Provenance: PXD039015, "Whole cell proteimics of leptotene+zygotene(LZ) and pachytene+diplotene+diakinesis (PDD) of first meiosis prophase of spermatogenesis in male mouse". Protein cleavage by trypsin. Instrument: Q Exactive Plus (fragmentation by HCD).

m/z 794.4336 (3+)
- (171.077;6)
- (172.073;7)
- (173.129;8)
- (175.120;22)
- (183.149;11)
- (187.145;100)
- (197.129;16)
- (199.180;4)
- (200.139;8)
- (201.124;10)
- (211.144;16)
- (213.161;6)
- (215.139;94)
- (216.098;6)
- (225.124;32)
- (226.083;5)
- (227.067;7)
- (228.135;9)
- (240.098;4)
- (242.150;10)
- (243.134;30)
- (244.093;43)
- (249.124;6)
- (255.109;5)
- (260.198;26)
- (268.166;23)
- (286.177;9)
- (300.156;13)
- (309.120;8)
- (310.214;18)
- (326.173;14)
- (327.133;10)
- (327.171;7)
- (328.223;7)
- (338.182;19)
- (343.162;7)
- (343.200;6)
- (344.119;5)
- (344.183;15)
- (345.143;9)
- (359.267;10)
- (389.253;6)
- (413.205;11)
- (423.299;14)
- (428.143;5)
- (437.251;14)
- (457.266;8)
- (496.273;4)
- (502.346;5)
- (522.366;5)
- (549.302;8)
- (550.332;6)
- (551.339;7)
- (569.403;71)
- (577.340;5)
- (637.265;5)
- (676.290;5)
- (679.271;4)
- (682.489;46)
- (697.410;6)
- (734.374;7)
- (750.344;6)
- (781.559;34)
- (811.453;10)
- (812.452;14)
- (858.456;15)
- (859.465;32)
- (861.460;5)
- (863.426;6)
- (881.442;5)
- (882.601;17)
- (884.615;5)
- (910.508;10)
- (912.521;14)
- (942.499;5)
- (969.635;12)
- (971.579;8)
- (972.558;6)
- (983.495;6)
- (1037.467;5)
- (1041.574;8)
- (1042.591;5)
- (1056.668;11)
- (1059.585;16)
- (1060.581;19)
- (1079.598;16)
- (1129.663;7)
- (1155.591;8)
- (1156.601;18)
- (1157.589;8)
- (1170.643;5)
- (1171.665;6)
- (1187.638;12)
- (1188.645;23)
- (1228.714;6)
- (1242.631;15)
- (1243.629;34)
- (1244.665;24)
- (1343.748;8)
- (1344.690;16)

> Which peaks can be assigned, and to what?
y2 +LK = 260.198, y3 +V = 359.267, y5 +PL = 569.403, y6 +L = 682.489, y7 +V = 781.559, y8 +T = 882.601, y9 +S = 969.635, y10 +S = 1056.668, y12 +GD = 1228.714, b2 +TL = 215.139, b3 +L = 328.223, b4 +E = 457.266, b7 +GGY = 734.374, b8 +F = 881.442, y11-H2O++ = 577.340, b2-H2O = 197.129, b3-H2O = 310.214, b5-H2O = 496.273, b8-H2O = 863.426, a2 = 187.145, int EGG-H2O = 226.083, int EGG = 244.093, int LEG = 300.156, int GNGD = 344.119, int VLPL = 423.299

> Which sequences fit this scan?
TLLEGGYFTGNGDSSTVLPLVLK
Certainty: 0.90

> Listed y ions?
y2, y3, y5, y6, y7, y8, y9, y10 and y12.